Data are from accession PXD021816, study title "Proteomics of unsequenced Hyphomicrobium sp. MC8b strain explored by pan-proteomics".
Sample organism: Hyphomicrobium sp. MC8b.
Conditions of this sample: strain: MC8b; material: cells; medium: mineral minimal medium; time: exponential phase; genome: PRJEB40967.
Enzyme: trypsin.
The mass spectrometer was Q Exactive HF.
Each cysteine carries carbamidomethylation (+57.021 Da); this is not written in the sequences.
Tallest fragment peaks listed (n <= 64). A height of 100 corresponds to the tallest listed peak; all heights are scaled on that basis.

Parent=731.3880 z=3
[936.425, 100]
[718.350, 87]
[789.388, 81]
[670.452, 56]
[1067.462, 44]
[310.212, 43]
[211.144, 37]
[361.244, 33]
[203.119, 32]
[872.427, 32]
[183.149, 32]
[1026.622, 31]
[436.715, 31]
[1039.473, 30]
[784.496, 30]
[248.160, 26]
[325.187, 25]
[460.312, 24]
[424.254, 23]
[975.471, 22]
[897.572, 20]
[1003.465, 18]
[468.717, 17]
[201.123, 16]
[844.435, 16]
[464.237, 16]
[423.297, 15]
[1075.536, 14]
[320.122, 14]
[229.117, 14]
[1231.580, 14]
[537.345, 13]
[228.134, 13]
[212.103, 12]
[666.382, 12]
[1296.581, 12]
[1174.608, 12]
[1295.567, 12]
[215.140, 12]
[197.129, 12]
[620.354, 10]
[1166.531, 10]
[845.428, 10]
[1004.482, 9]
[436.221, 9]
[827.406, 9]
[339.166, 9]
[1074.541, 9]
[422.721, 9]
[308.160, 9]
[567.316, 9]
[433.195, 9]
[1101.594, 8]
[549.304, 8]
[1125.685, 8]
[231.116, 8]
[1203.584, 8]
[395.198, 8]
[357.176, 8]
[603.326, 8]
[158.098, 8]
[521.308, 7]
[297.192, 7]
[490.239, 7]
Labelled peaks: y(2) +TK (248.160), y(3) +I (361.244), y(4) +V (460.312), y(6) +PL (670.452), y(7) +N (784.496), y(8) +I (897.572), y(9) +E (1026.622), y(10) +V (1125.685), b(4) (490.239), b(5) +L (603.326), b(6) +D (718.350), b(7) +A (789.388), b(7)++ (395.198), b(8) +M(+15.99) (936.425), b(8)++ (468.717), b(9) +M (1067.462), b(10) +V (1166.531), b(11) +E (1295.567), y(11)-NH3++ (620.354), b(8)-CH4SO (872.427), b(9)-CH4SO (1003.465), b(11)-CH4SO (1231.580), a(9) (1039.473), int(PL-CO) (183.149), int(IT-H2O) (197.129), int(DL-CO) (201.123), int(MV-CO) (203.119), int(PL) (211.144), int(NP) (212.103), int(IT) (215.140), int(IN) (228.134), int(DL) (229.117), int(MV) (231.116), int(PLV) (310.212), int(INP) (325.187), int(EIN-H2O) (339.166), int(EIN) (357.176), int(PLVI) (423.297), int(NPLV) (424.254), b(11) isotope (1296.581)
Proposed peptide: AFRDLDAM(+15.99)MVEINPLVITK
Assignment confidence: 0.99
Mods: oxidation on M8
Calculated mass: 2191.1381 Da
Explained intensity: 79%
Bond coverage: 13 of 18
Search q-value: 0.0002
Neutral mass: 2191.142 Da